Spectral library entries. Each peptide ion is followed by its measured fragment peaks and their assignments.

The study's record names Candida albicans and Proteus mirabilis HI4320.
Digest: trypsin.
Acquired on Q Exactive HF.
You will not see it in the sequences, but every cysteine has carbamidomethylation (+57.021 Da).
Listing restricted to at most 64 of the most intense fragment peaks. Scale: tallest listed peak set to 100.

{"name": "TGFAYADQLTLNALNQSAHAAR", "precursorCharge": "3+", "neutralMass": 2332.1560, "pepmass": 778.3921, "masses": [120.081, 129.103, 136.076, 141.066, 147.113, 159.077, 167.069, 175.119, 177.103, 207.112, 217.133, 218.732, 235.107, 244.093, 246.156, 261.125, 277.118, 306.145, 333.212, 350.133, 367.161, 410.878, 454.250, 478.189, 499.944, 610.009, 612.315, 740.373, 756.435, 757.432, 854.420, 967.501, 1001.554, 1058.578, 1152.582, 1265.650, 1266.681, 1367.701], "heights": [100, 6, 52, 5, 6, 13, 5, 11, 4, 10, 5, 7, 6, 12, 7, 11, 5, 21, 5, 6, 4, 5, 10, 6, 5, 5, 7, 6, 9, 9, 19, 11, 8, 11, 16, 8, 5, 7], "assignment": ["imm. F", "", "imm. Y", "b2-H2O", "", "b2", "", "y1", "", "int AY-CO", "", "", "int AY", "int DQ", "y2", "", "", "b3", "", "int YAD", "", "", "y4", "int YADQ", "", "", "y6", "y7", "", "", "y8", "y9", "", "", "y11", "y12", "", ""]}
Chance of being right: 0.99

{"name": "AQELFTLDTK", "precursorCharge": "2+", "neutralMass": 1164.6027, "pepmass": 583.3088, "masses": [120.081, 129.103, 130.086, 131.082, 133.043, 136.076, 143.118, 147.113, 155.081, 159.077, 166.050, 171.113, 175.119, 183.077, 185.056, 200.103, 201.123, 203.066, 204.135, 215.138, 216.800, 217.081, 221.127, 228.134, 230.150, 231.061, 231.114, 235.107, 242.150, 243.133, 246.127, 248.161, 249.123, 256.092, 274.121, 288.203, 319.160, 329.146, 330.165, 344.122, 344.197, 346.088, 363.189, 389.149, 455.230, 473.241, 476.272, 504.275, 533.289, 535.289, 577.322, 586.371, 592.274, 618.319, 703.392, 705.384, 706.376, 724.383, 731.413, 818.473, 837.472, 846.428, 937.470, 966.510], "heights": [100, 32, 17, 8, 19, 10, 10, 20, 18, 10, 24, 12, 36, 45, 26, 60, 17, 16, 22, 16, 10, 7, 9, 8, 7, 25, 9, 7, 12, 13, 19, 44, 9, 9, 9, 18, 19, 16, 13, 9, 12, 36, 24, 9, 8, 12, 18, 10, 7, 10, 28, 8, 14, 20, 17, 20, 15, 18, 24, 10, 10, 16, 9, 15], "assignment": ["imm. F", "y1-H2O", "y1-NH3", "", "", "", "", "y1", "", "", "", "", "", "b2-NH3", "", "b2", "", "", "", "", "", "", "", "", "y2-H2O", "", "", "", "", "", "", "y2", "", "", "", "", "", "b3", "int TLD", "", "", "", "y3", "", "", "", "y4", "", "", "", "y5", "", "", "", "", "", "y6-H2O", "y6", "", "", "y7", "", "", "y8"]}
Chance of being right: 0.99

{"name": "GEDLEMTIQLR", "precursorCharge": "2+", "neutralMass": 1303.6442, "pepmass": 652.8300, "masses": [120.081, 124.040, 129.102, 130.087, 133.086, 136.076, 141.066, 141.102, 147.113, 157.133, 158.092, 159.076, 159.090, 169.097, 175.119, 183.113, 183.149, 187.071, 187.108, 200.139, 201.123, 211.108, 215.139, 216.383, 227.066, 228.133, 229.118, 230.114, 233.094, 234.145, 242.150, 243.107, 243.134, 245.075, 271.177, 274.187, 284.087, 288.203, 294.181, 301.187, 302.098, 302.836, 344.127, 345.178, 356.192, 358.161, 361.190, 362.205, 381.224, 387.188, 399.237, 416.261, 457.212, 529.347, 629.373, 630.392, 761.434, 835.466, 842.483, 872.462, 890.475, 964.421, 1003.553, 1118.580], "heights": [50, 8, 30, 19, 8, 32, 40, 11, 28, 8, 20, 54, 7, 10, 50, 23, 7, 88, 34, 13, 64, 13, 16, 9, 7, 39, 25, 11, 12, 8, 14, 11, 13, 10, 12, 11, 15, 17, 17, 9, 92, 8, 9, 8, 16, 9, 9, 7, 10, 11, 8, 31, 7, 31, 13, 60, 100, 11, 15, 18, 97, 9, 20, 18], "assignment": ["", "", "", "", "", "", "", "", "", "", "y1-NH3", "a2", "", "", "y1", "", "", "b2", "", "", "int DL-CO", "", "int TI", "", "int ED-H2O", "", "int DL", "", "int MT", "", "int IQ", "", "int LE", "int ED", "y2-NH3", "", "b3-H2O", "y2", "", "", "b3", "", "", "", "", "int EDL", "", "", "y6^2", "", "y3-NH3", "y3", "", "y4", "", "y5", "y6", "", "", "y7-H2O", "y7", "", "y8", "y9"]}
Chance of being right: 0.99

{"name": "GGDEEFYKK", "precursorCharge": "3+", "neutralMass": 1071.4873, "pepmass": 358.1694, "masses": [120.081, 127.050, 129.066, 129.103, 130.050, 130.087, 136.039, 136.076, 145.061, 147.113, 157.060, 158.092, 167.082, 172.060, 173.056, 175.119, 181.061, 185.056, 195.076, 197.128, 199.072, 213.087, 217.082, 217.305, 227.114, 230.076, 231.116, 240.171, 241.081, 245.077, 247.143, 249.122, 257.197, 258.181, 259.092, 262.152, 267.116, 272.172, 275.138, 275.208, 277.118, 283.143, 288.204, 292.166, 294.168, 310.103, 312.177, 342.147, 348.688, 374.119, 377.178, 385.218, 388.149, 413.211, 420.257, 425.264, 438.272, 472.289, 490.259, 568.276, 585.338, 696.363, 697.345, 714.380], "heights": [55, 32, 3, 100, 3, 21, 2, 50, 9, 21, 4, 4, 2, 3, 11, 15, 16, 3, 4, 4, 8, 5, 34, 3, 2, 3, 3, 3, 5, 16, 3, 6, 9, 5, 5, 9, 5, 3, 3, 27, 7, 8, 4, 21, 3, 2, 4, 2, 3, 5, 4, 2, 3, 4, 2, 3, 20, 4, 2, 2, 15, 3, 2, 9], "assignment": ["imm. F", "", "", "y1-H2O", "", "y1-NH3", "", "imm. Y", "", "y1", "", "", "", "", "", "", "", "", "", "", "", "", "", "", "", "b3", "", "", "", "", "", "", "y2-H2O", "y2-NH3", "", "", "", "", "", "y2", "", "", "", "", "", "", "", "", "y5-H2O^2", "int DEE", "", "", "", "y6-H2O^2", "y3-H2O", "", "y3", "", "", "int EFYK", "y4", "y5-H2O", "y5-NH3", "y5"]}
Chance of being right: 0.99